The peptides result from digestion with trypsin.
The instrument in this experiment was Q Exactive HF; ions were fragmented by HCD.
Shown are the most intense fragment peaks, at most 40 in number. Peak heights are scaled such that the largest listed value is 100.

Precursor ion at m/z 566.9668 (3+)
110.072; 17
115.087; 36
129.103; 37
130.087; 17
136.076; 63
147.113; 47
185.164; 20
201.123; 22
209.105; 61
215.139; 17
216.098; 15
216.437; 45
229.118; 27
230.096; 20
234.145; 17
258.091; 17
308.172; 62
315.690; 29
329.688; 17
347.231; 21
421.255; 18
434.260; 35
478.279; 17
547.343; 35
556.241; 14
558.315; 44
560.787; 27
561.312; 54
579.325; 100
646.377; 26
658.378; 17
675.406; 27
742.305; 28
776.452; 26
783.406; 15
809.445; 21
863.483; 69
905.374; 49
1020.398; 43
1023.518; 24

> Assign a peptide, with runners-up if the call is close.
AHVIGTPC(cam)STQISSLK 99%

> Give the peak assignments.
110.072 → imm(H)
129.103 → y1-H2O
130.087 → y1-NH3
147.113 → y1
201.123 → internal IS
209.105 → b2
230.096 → internal PC(cam)-CO
258.091 → internal PC(cam)
308.172 → b3
329.688 → b7-H2O^2
347.231 → y3
421.255 → b4
434.260 → y4
478.279 → b5
547.343 → y5
560.787 → y10^2
561.312 → b6-H2O
579.325 → b6
675.406 → y6
776.452 → y7
863.483 → y8
1023.518 → y9
Probable second peptide in the scan: IDYGEYMDK (2+, m/z 567.24): b2 229.118, y4 556.241, y6 742.305, y7 905.374, y8 1020.398